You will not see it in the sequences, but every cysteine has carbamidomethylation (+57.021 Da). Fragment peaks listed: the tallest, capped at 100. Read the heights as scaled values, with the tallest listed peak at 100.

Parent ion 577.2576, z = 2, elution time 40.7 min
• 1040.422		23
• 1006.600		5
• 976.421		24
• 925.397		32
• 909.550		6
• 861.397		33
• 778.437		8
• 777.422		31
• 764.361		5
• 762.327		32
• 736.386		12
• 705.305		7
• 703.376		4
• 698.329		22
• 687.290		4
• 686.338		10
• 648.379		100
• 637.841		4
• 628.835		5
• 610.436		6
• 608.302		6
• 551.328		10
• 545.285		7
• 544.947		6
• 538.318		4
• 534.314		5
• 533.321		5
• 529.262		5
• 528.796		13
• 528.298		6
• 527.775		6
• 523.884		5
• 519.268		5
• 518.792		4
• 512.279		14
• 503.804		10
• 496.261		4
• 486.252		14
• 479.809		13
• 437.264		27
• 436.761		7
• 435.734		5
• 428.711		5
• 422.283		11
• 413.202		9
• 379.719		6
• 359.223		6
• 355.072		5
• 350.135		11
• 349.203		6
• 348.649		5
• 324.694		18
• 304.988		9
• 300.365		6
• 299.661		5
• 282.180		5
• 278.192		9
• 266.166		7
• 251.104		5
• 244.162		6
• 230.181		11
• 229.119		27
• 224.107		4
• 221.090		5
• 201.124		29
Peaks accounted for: 201.12 [a2], 229.12 [b2], 266.17 [y2], 349.20 [y3-CH4SO], 350.14 [int(YGE)], 413.20 [y3], 698.33 [y6-CH4SO], 705.31 [y5], 762.33 [y6], 861.40 [y7-CH4SO], 925.40 [y7], 976.42 [y8-CH4SO], 1040.42 [y8]
Sequence: IDYGEYM(ox)DK(+4)
Confidence in the match: confident, 99%
Modified residues: oxidation on M7 and a SILAC label on K9 | Calculated mass: 1152.4947 Da | Matched intensity: 34% | Cleavages seen: 6 of 8 | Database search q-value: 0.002 | Neutral mass: 1152.501 Da

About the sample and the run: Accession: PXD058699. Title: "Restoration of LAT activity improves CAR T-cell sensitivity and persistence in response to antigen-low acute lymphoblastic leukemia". Taxon: Homo sapiens. Recorded for this sample: strain: Jurkat (CD22BBz CAR clone) co-incubated with NALM6; material: cells; time: 15 min co-incubation; extract: phosphopeptides (TiO2 and Fe-NTA enrichment); fraction: high pH fraction 11. Digest: trypsin. Tandem mass spectra were obtained on Q Exactive HF-X by means of HCD fragmentation.